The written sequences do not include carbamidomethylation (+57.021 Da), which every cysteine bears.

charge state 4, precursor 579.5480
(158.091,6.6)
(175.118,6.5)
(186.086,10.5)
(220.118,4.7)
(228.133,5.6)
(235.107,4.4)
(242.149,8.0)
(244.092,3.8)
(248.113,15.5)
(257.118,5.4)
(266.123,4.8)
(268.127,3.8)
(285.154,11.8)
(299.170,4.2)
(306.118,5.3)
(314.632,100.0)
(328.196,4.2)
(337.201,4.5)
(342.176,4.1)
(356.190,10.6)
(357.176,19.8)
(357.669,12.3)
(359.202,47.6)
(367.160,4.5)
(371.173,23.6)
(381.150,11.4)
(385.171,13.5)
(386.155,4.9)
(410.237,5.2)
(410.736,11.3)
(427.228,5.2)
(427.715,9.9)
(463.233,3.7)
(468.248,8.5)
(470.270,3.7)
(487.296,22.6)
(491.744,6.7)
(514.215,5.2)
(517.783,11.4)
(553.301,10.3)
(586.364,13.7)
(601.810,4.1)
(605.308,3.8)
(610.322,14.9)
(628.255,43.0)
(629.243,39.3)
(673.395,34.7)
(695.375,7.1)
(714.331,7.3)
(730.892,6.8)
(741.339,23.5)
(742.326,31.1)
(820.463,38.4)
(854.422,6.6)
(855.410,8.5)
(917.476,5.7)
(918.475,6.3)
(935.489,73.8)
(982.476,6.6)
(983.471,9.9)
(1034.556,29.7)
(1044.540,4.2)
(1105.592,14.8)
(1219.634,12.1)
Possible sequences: {"(-17.03)-QHHQDILAGLNAVDFSVKPSR": "99%"}
Molecular formula: C102H159N31O31
Error: -8.2 ppm
Share of listed intensity explained: 69%
Bond coverage: 17 of 20
Species: Flavobacterium johnsoniae
Observed mass: 2314.163 Da
Peaks accounted for: y1-NH3 158.091, y1 175.118, internal NA 186.086, internal LN 228.133, internal FS 235.107, internal LAG 242.149, internal QD 244.092, b6+++ 248.113, internal HQ 266.123, internal GLN 285.154, internal LNA 299.170, b5-H2O++ 306.118, y6-H2O++ 328.196, y6++ 337.201, y3-NH3 342.176, internal AGLN 356.190, internal QDI 357.176, y3 359.202, internal HQD 381.150, b3 386.155, y7++ 410.736, y8++ 468.248, y4-NH3 470.270, y4 487.296, b4 514.215, y9++ 517.783, y10++ 553.301, y5 586.364, y11-NH3++ 601.810, y11++ 610.322, b5 629.243, y6 673.395, y13++ 695.375, a6 714.331, y14++ 730.892, b6 742.326, y7 820.463, b7 855.410, y8-H2O 917.476, y8-H2O isotope 918.475, y8 935.489, b9 983.471, y9 1034.556, y10 1105.592, y11 1219.634

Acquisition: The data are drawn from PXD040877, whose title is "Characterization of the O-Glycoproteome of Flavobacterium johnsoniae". Organism(s): Flavobacterium johnsoniae UW101. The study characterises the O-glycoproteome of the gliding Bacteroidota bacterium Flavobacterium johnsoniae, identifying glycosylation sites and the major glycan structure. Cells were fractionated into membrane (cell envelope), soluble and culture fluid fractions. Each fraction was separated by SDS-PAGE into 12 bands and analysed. Conditions of this sample: strain: UW101; material: soluble fraction; extract: SDS-PAGE gel bands, trypsin digest. Enzyme: trypsin. Mass spectrometer: Orbitrap Fusion Lumos.